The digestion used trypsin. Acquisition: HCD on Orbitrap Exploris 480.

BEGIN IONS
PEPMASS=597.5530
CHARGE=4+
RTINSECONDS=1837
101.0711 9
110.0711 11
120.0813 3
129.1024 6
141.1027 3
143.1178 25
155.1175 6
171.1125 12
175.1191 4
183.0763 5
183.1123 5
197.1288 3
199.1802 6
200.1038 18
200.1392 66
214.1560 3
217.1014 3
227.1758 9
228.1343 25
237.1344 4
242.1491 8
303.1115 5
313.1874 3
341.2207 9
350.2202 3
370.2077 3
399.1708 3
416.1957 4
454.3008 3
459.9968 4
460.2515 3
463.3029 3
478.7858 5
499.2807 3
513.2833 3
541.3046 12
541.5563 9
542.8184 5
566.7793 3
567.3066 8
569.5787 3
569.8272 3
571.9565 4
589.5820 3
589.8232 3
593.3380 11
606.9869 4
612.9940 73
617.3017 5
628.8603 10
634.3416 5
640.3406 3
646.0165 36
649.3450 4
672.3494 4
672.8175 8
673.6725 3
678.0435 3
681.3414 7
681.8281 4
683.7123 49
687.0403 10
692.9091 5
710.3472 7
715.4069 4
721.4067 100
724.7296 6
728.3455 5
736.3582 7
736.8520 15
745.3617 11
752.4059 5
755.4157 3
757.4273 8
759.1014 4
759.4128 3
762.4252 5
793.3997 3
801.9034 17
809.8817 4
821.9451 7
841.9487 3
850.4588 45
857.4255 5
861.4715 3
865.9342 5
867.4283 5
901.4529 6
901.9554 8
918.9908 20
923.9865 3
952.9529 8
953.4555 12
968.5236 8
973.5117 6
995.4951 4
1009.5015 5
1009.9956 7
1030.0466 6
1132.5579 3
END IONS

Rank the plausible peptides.
GLAQLCAQIQQTHQDASGSFRK
Confidence: 0.99

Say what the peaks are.
752.4059  y7
867.4283  y8
995.4951  y9
1132.5579  y10
566.7793  y10++
617.3017  y11++
681.3414  y12++
745.3617  y13++
801.9034  y14++
865.9342  y15++
901.4529  y16++
952.9529  y17++
1009.5015  y18++
171.1125  b2
242.1491  b3
370.2077  b4
129.1024  y1-H2O
672.8175  y12-NH3++
736.3582  y13-H2O++
736.8520  y13-NH3++
793.3997  y14-NH3++
857.4255  y15-NH3++
809.8817  b15-NH3++
143.1178  a2
214.1560  a3
101.0711  Imm-Q
110.0711  Imm-H
120.0813  Imm-F
901.9554  y16++ 13C
953.4555  y17++ 13C
1009.9956  y18++ 13C

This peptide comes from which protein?
RNA polymerase sigma factor SigA (sigA, B2UM02), residues 322 to 343.

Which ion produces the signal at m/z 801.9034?
m/z 801.9034 is identified as y14++, representing the last 14 residues (IQQTHQDASGSFRK), charge 2+.

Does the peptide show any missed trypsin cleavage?
1, after R21.

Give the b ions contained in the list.
b2, b3 and b4.